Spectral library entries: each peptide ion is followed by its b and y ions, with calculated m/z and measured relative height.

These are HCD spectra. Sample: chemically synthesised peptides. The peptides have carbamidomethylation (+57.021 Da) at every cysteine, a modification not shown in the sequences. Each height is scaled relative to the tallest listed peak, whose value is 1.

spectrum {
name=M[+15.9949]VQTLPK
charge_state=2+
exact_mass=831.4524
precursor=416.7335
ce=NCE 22
m/z;rel. int.;assignment
147.113;0.101;y1
244.166;0.935;y2
247.111;0.351;b2
293.682;0.027;y5++
357.250;0.102;y3
375.170;0.129;b3
458.297;0.271;y4
476.217;0.105;b4
586.356;1.000;y5
589.301;0.114;b5
685.424;0.207;y6
}

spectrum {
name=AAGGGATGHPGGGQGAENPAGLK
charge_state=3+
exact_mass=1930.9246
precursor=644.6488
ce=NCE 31
m/z;rel. int.;assignment
143.081;0.473;b2
147.113;0.211;y1
200.103;0.124;b3
257.124;0.074;b4
260.197;0.040;y2
314.146;0.076;b5
317.218;0.086;y3
385.183;0.027;b6
485.308;0.182;y5
599.351;0.108;y6
626.818;0.275;y14++
680.311;0.045;b9
695.347;0.054;y15++
723.858;0.133;y16++
728.394;0.113;y7
774.382;0.293;y17++
799.431;0.036;y8
809.900;0.138;y18++
838.411;0.240;y19++
856.452;0.125;y9
866.922;0.241;y20++
895.432;1.000;y21++
930.951;0.073;y22++
1155.575;0.025;y13
1252.628;0.309;y14
}

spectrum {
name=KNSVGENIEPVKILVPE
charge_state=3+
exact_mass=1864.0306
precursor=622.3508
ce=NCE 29
m/z;rel. int.;assignment
148.060;0.034;y1
243.145;0.008;b2
245.113;1.000;y2
330.177;0.007;b3
344.182;0.021;y3
365.180;0.023;b7++
421.722;0.022;b8++
429.246;0.029;b4
447.787;0.059;y8++
615.310;0.047;b6
648.351;0.017;b12++
704.893;0.072;b13++
729.353;0.184;b7
761.435;0.108;b14++
810.970;0.147;b15++
842.437;0.116;b8
894.566;0.083;y8
971.479;0.146;b9
1023.608;0.008;y9
1167.600;0.049;b11
}

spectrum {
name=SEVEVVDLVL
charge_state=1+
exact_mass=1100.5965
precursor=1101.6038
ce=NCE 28
m/z;rel. int.;assignment
217.082;0.108;b2
316.150;0.262;b3
445.193;0.648;b4
544.261;1.000;b5
643.330;0.537;b6
758.357;0.526;b7
871.441;0.730;b8
970.509;0.146;b9
}

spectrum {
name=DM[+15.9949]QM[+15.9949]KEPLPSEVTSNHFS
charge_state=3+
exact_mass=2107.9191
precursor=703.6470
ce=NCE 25
m/z;rel. int.;assignment
106.050;0.019;y1
253.118;0.032;y2
263.070;0.048;b2
296.130;0.049;y5++
333.633;0.007;b5++
346.654;0.012;y6++
390.177;0.027;y3
391.128;0.020;b3
396.188;0.009;y7++
398.154;0.080;b6++
446.681;0.483;b7++
503.223;0.200;b8++
504.220;0.037;y4
504.225;0.037;y9++
538.164;0.042;b4
551.749;0.051;b9++
552.751;1.000;y10++
591.252;0.083;y5
595.265;0.016;b10++
657.820;0.028;y12++
659.786;0.063;b11++
666.259;0.020;b5
692.300;0.226;y6
709.321;0.030;b12++
759.844;0.013;b13++
786.389;0.023;y14++
791.368;0.106;y7
795.301;0.192;b6
859.906;0.021;y15++
892.354;0.016;b7
920.411;0.076;y8
923.936;0.023;y16++
1005.438;0.423;b8
1007.443;0.138;y9
1104.496;0.358;y10
}